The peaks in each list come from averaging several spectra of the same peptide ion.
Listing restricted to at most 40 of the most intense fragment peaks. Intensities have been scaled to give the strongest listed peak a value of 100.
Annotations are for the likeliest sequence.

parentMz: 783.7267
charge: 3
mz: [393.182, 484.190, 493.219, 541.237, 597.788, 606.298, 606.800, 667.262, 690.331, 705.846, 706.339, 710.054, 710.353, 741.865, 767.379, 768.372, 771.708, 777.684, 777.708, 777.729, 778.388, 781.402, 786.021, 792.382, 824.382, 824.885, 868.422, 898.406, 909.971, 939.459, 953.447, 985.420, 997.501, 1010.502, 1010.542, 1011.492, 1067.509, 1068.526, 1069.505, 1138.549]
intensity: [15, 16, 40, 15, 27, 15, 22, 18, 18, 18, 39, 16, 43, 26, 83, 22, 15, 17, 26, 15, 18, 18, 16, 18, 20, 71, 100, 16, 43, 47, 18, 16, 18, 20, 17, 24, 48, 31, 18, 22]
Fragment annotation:
m/z 393.182: y3 +SMR
m/z 710.353: y6 +GFL
m/z 767.379: y7 +G
m/z 868.422: y8 +T
m/z 939.459: y9 +A
m/z 1010.502: y10 +A
m/z 1067.509: y11 +G
m/z 1138.549: y12 +A
m/z 898.406: b7
m/z 985.420: b8 +S
m/z 493.219: b8^2
m/z 606.298: b10^2 +II
m/z 705.846: b13^2 +AGA
m/z 484.190: b4-NH3
m/z 541.237: b9-NH3^2
m/z 597.788: b10-NH3^2
m/z 777.729: prec-H2O^3
m/z 606.800: b10^2 isotope
m/z 768.372: y7 isotope
m/z 1011.492: y10 isotope
m/z 1068.526: y11 isotope
Matches:
- QKEDPWNSIIAGAATGGFLSMR 90%
Elemental formula: C103H161N29O32S
Matched intensity: 59%

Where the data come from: The sample material stems from Zea mays. Peptides were fragmented with CID.